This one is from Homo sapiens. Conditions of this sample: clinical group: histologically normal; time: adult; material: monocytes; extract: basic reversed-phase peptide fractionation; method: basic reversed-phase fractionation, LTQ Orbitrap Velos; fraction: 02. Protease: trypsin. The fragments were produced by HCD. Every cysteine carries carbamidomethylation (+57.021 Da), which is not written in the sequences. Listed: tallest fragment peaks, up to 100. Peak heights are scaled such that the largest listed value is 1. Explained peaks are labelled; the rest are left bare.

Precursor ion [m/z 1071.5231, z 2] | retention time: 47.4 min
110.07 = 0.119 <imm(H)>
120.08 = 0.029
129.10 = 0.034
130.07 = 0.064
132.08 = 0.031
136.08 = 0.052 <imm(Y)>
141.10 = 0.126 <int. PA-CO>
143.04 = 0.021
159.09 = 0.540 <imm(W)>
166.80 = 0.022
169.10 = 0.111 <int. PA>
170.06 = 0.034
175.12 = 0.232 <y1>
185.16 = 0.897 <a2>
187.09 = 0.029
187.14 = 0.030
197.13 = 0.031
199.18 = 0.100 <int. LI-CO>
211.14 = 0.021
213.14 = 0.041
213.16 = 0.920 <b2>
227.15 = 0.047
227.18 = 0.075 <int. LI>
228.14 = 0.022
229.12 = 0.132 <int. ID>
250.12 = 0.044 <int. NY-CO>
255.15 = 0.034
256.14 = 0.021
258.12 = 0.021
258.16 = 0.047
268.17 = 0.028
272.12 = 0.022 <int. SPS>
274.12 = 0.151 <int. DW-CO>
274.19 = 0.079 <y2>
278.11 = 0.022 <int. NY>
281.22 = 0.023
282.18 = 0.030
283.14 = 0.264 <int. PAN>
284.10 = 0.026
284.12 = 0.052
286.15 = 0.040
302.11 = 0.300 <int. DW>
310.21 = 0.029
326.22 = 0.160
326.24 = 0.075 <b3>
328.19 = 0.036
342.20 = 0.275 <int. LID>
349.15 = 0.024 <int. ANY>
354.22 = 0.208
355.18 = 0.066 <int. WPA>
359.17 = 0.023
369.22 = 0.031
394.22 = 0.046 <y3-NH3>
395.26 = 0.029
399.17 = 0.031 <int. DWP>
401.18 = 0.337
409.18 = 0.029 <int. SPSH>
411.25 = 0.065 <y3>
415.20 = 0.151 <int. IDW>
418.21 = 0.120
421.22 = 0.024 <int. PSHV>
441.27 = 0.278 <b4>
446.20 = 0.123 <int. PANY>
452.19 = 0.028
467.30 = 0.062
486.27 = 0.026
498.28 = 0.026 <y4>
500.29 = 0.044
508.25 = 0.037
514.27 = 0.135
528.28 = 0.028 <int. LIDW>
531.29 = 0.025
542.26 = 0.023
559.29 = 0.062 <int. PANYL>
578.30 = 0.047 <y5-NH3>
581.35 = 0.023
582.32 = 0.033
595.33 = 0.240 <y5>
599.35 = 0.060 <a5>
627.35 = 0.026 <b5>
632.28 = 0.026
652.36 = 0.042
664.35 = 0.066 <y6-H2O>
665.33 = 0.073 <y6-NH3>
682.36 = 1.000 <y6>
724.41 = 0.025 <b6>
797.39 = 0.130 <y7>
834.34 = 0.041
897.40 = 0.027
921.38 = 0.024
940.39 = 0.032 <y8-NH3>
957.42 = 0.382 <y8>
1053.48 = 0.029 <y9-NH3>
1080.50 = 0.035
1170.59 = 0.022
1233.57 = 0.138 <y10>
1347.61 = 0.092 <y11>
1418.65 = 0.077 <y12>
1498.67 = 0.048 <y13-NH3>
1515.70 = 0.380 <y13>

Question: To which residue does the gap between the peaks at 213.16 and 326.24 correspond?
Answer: Difference 113.08, in line with leucine or isoleucine (L/I) (residue mass 113.08).

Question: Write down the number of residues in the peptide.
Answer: A total of 18 residues.

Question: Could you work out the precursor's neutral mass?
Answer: The m/z less the proton mass (1.00728), all multiplied by 2, is 2141.032 Da.

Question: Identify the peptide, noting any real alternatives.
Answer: VLIDWPANYLCDSPSHVR [99%]

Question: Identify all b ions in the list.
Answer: b2, b3, b4, b5 and b6.

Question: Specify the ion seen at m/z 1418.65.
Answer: m/z 1418.65 is labelled y12, which refers to the last 12 residues (ANYLCDSPSHVR), charge 1+.